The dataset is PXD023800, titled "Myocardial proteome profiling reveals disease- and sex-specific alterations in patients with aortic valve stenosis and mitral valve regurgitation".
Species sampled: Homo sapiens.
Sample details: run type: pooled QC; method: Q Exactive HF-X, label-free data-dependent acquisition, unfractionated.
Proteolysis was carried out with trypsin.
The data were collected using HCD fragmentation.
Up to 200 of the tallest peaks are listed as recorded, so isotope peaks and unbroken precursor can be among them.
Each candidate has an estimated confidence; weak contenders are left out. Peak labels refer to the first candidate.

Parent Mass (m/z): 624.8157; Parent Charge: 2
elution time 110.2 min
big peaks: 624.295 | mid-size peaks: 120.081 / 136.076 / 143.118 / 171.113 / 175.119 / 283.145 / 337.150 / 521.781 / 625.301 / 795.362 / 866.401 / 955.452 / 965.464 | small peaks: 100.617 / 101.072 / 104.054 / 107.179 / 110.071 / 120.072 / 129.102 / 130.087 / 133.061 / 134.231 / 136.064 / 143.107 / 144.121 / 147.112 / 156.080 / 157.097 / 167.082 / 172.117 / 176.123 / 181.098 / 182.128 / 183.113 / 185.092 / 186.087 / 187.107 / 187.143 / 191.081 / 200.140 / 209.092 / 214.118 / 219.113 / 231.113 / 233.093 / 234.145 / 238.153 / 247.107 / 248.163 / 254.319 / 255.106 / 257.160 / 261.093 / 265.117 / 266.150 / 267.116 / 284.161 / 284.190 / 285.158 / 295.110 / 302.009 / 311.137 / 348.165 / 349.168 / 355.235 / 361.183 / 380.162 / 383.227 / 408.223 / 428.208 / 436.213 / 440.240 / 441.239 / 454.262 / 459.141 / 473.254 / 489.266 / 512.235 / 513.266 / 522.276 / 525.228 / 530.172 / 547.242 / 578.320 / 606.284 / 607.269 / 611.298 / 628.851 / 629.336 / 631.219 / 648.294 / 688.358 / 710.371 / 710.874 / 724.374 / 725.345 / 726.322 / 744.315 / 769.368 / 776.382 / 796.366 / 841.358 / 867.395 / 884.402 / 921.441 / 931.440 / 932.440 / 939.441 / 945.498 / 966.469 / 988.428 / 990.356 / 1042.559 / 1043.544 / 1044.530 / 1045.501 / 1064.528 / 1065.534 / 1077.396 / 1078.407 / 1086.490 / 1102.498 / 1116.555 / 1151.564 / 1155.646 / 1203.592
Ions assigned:
mz,ion
175.119,y1 +R
361.183,y3 +GE
547.242,y5 +AD
648.294,y6 +T
795.362,y7 +F
866.401,y8 +A
965.464,y9 +V
1064.528,y10 +V
1151.564,y11 +S
185.092,b2 +PS
284.161,b3 +V
383.227,b4 +V
454.262,b5 +A
167.082,b2-H2O
266.150,b3-H2O
157.097,a2
355.235,a4
120.081,immonium F
176.123,y1 13C
796.366,y7 13C
966.469,y9 13C
1065.534,y10 13C
Best candidate: PSVVAFTADGER
Estimated confidence: 99%
Calculated mass: 1247.6146 Da
Matched intensity: 24%
Cleavages seen: 9 of 11
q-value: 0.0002
Source protein: Stress-70 protein, mitochondrial (HSPA9, P38646)
Protein positions: 88-99
Species: Homo sapiens
Precursor neutral mass: 1247.617 Da
Order not shown by the fragments: A8-D9, G10-E11